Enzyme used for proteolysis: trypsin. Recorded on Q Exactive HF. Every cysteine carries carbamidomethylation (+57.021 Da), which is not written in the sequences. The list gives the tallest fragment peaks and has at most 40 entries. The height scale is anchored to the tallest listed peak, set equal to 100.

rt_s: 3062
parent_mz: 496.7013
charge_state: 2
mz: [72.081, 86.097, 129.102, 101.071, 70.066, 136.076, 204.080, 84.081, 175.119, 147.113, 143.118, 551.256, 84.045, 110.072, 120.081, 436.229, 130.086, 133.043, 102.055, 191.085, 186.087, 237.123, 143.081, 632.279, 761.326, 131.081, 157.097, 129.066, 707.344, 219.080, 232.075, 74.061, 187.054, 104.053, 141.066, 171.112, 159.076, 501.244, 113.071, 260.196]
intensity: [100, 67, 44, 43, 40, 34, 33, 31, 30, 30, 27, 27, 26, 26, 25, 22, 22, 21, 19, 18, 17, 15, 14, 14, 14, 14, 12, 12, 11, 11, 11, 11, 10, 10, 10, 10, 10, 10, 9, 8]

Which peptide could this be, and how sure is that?
CAEMYYR, probability 99%

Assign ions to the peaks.
84.05	imm. E-H2O
102.06	imm. E
104.05	imm. M
133.04	a1
136.08	imm. Y
175.12	y1
204.08	a2
232.08	b2
501.24	y3
632.28	y4
761.33	y5

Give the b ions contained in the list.
b2.